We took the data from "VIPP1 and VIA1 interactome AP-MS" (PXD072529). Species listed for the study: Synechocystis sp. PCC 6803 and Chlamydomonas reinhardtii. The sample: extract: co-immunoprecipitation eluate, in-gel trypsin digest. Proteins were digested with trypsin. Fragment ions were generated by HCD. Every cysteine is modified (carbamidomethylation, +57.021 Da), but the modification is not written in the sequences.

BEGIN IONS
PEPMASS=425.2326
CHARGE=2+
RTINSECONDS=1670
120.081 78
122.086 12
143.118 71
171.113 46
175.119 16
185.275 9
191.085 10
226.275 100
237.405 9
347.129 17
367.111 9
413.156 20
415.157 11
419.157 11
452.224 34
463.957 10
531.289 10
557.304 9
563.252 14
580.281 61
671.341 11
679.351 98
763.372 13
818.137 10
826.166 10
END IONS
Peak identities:
ion	m/z
y5	679.351
a2	143.118
y4	580.281
b2	171.113
y3	452.224
y1	175.119
y4-NH3	563.252
ID: AVVQYNR (0.95)
Modified residues: none
Monoisotopic mass: 848.4505 Da
Explained intensity: 49%
Observed mass: 848.451 Da
Order not fixed by the main ion series: A1-V2, Y5-N6